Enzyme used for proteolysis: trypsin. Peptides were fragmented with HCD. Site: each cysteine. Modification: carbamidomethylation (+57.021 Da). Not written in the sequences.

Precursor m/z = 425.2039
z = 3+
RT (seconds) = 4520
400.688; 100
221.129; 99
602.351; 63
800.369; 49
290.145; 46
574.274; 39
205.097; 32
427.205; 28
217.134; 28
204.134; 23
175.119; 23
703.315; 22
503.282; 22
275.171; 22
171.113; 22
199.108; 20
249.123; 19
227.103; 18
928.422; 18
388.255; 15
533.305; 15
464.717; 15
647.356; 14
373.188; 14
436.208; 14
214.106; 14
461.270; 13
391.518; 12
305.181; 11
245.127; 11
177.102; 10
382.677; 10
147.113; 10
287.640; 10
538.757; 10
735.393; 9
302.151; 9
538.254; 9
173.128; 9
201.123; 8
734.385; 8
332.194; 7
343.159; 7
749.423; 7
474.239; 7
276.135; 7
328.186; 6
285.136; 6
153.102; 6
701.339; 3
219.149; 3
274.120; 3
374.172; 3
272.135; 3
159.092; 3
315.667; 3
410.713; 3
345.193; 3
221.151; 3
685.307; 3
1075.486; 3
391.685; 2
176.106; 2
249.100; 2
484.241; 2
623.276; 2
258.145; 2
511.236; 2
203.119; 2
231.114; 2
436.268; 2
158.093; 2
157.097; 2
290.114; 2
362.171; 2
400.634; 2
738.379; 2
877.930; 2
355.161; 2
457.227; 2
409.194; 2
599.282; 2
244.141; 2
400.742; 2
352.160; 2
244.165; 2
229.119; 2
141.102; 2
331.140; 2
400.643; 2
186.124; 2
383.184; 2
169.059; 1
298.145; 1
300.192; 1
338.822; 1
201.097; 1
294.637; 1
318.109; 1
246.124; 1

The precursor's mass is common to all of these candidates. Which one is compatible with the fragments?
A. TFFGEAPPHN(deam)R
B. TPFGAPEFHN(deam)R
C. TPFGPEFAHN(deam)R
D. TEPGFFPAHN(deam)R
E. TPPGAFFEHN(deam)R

Candidate B: TPFGAPEFHN(deam)R. Matched b and y ions per candidate: 5 for A, 17 for B, 10 for C, 5 for D and 9 for E.

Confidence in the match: high
Labelled peaks:
y1-NH3 158.093
a2 171.113
y1 175.119
int. FG-CO 177.102
b2 199.108
int. FG 205.097
y3^2 214.106
int. PF-CO 217.134
int. PE 227.103
int. PF 245.127
y2-H2O 272.135
int. FGA 276.135
int. FH 285.136
y4^2 287.640
y2 290.145
int. PFG 302.151
y5-H2O^2 343.159
y5^2 352.160
int. GAPE 355.161
int. PFGA 373.188
int. PEF 374.172
y10^3 391.518
y6-H2O^2 391.685
y6^2 400.688
y3-H2O 409.194
y3 427.205
y7^2 436.208
y8^2 464.717
b5 474.239
y9^2 538.254
y9^2+i 538.757
y4 574.274
int. PFGAPE 599.282
y5-H2O 685.307
y5 703.315
y6 800.369
y8 928.422
y9 1075.486